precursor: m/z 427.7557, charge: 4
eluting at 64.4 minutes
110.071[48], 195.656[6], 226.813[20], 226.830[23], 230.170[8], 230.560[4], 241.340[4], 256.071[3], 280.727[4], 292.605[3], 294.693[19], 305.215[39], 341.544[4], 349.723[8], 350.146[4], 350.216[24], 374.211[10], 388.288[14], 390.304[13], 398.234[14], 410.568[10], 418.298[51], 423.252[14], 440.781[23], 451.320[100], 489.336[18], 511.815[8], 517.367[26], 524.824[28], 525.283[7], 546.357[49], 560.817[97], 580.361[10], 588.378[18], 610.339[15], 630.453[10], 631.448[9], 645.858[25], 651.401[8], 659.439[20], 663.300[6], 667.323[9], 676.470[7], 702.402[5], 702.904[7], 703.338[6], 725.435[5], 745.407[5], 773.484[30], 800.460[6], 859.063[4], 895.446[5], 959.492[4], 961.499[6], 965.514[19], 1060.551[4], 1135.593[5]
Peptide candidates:
#1 (tmtpro)-IAGINIPDHK(tmtpro) with a sodium ion in place of a proton (+21.982 Da); the site is not settled [probable, 90%]
Observed mass: 1706.994 Da
Peak identities:
110.071  imm(H)
294.693  y2^2
305.215  cleaved tag
390.304  a1
418.298  b1
423.252  p-18^4
451.320  y1
489.336  b2
525.283  y6^2
546.357  b3
588.378  y2
610.339  y8^2
631.448  a4
645.858  y9^2
659.439  b4
773.484  b5

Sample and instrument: Protease for the digest: trypsin. Spectra from Orbitrap Fusion Lumos.